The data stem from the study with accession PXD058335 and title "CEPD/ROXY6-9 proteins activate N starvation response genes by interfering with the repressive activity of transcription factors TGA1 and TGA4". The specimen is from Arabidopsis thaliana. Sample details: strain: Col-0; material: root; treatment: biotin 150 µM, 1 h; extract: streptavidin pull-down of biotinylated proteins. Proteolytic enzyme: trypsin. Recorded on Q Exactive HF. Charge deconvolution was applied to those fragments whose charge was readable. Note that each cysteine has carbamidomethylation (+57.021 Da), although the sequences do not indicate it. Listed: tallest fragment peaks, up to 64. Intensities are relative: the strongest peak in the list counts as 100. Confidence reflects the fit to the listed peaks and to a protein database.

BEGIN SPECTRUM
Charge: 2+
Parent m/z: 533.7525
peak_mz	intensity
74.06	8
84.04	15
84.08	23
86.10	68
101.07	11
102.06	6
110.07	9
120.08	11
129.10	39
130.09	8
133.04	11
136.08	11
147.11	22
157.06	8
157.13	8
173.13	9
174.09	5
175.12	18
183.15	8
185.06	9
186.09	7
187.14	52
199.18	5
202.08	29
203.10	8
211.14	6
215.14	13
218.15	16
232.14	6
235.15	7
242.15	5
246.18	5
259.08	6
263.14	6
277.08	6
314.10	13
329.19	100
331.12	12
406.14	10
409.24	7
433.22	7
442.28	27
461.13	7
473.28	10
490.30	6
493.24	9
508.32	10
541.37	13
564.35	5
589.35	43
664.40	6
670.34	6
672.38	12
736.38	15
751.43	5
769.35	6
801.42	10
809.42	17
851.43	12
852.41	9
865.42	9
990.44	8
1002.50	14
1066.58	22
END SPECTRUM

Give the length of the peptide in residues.
It has 9 residues.

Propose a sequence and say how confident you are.
SNEM[Oxidation]FLPGR
Conf.: 0.99

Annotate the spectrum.
84.04 is E-18 immonium; 86.10 is L/I immonium; 102.06 is E immonium; 120.08 is F immonium; 174.09 is a2; 175.12 is y1; 183.15 is int LP-28; 185.06 is b2-17; 202.08 is b2; 211.14 is int LP; 232.14 is y2; 259.08 is int EM[Oxidation]-18; 277.08 is int EM[Oxidation]; 314.10 is b3-17; 329.19 is y3; 331.12 is b3; 433.22 is y7^2; 442.28 is y4; 461.13 is b4-17; 589.35 is y5; 672.38 is y6-64; 736.38 is y6; 801.42 is y7-64; 865.42 is y7

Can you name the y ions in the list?
y1, y2, y3, y4, y5, y6 and y7.

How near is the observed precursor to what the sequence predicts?
The calculated m/z comes out at 533.7529, for an error of -0.8 ppm.

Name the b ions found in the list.
b2 and b3.